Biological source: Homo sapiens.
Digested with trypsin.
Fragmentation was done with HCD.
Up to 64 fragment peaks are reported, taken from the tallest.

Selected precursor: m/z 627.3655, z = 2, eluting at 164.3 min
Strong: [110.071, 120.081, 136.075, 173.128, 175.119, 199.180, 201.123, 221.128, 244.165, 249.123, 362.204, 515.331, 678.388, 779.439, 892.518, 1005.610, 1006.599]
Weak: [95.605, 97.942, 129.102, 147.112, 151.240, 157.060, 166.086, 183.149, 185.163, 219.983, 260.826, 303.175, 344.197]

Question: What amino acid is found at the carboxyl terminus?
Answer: The residue is arginine (R).

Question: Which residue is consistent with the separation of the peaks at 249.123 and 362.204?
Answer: The difference is 113.081, which corresponds to leucine or isoleucine (L/I), residue mass 113.084.

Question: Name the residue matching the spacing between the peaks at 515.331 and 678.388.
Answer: A gap of 163.057 fits tyrosine (Y), residue mass 163.063.

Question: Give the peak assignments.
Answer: 175.119 y1, 303.175 y2, 515.331 y4, 678.388 y5, 779.439 y6, 892.518 y7, 1005.610 y8, 249.123 b2, 362.204 b3, 344.197 b3-H2O, 221.128 a2, 120.081 Imm-F, 136.075 Imm-Y

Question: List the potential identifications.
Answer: TFLLTYVLQR [confident]

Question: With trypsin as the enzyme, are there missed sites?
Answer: Count: 0.